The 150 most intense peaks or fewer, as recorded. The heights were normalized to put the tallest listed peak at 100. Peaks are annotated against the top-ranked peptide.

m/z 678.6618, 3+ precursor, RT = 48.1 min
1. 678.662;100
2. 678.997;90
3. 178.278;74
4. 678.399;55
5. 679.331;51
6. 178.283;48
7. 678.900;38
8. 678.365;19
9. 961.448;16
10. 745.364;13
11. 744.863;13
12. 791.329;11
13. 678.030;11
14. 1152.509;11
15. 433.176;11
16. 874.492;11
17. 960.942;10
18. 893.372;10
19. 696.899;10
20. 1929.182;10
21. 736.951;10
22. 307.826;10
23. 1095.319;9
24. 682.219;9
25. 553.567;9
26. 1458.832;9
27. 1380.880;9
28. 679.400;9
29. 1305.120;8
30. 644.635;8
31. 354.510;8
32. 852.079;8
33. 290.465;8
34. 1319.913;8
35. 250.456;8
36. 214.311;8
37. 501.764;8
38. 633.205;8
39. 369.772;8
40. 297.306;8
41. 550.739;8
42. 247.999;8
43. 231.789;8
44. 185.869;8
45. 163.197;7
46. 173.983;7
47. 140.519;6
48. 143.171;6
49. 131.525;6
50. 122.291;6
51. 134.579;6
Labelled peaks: 678.662: p+++ | 678.997: p+++ iso1 | 679.331: p+++ iso2 | 961.448: y18++ iso1 | 745.364: y14++ iso1 | 744.863: y14++ | 433.176: b4+ | 960.942: y18++
Best candidate: IGDM[Oxidation]IWTASHTNGSSAITR (confidence 0.60)

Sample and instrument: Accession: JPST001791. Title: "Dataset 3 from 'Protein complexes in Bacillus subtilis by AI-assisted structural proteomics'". Species of origin: Bacillus subtilis subsp. subtilis str. 168. Sample details: strain: 168; material: cells, soluble proteome; treatment: in-cell crosslinking with DSSO; extract: crosslinked peptides enriched by cation exchange and size exclusion chromatography. The protease used was trypsin. Spectra were acquired on Orbitrap Fusion Lumos.